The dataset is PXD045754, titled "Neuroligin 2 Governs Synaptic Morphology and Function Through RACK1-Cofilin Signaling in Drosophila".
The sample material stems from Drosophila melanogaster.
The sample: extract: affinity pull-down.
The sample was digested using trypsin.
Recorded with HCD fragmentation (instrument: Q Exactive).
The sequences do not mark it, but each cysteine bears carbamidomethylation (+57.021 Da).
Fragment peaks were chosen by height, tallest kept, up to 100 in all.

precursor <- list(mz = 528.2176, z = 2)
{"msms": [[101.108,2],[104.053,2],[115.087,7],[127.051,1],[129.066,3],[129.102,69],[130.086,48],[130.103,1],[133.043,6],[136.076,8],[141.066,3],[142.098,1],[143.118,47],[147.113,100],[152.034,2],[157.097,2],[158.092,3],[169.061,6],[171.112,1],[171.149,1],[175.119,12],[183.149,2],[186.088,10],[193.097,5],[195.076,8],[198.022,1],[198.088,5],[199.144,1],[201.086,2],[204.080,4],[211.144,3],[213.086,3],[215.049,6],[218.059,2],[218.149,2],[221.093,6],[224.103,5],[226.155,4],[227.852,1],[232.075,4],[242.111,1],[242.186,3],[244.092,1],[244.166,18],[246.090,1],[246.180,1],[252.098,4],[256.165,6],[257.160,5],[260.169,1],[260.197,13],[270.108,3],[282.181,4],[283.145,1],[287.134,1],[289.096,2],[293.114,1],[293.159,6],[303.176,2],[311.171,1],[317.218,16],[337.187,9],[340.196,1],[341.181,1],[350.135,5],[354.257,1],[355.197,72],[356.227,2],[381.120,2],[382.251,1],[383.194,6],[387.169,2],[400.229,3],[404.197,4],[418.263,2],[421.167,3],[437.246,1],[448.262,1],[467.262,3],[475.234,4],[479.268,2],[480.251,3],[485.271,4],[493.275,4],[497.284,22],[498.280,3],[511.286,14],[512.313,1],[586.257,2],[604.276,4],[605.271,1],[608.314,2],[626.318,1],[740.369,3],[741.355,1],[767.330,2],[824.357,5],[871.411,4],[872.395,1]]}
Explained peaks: 147.113 [y1], 244.166 [y2], 404.197 [y3], 475.234 [y4], 604.276 [y5], 824.357 [y7], 232.075 [b2], 289.096 [b3], 129.102 [y1-18], 130.086 [y1-17], 226.155 [y2-18], 387.169 [y3-17], 204.080 [a2], 350.135 [int(GYE)], 381.120 [int(CGY)], 101.108 [immonium K], 133.043 [immonium C(cam)], 136.076 [immonium Y]
Peptide call: ACGYEACPK
Assignment confidence: high, 99%
Mods: only the fixed ones
Chemical formula: C43H66N12O15S2
Monoisotopic mass: 1054.4212 Da
Mass error: -0.5 ppm
Matched intensity: 42%
Backbone bonds with an ion: 7 of 8
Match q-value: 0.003
Neutral mass: 1054.421 Da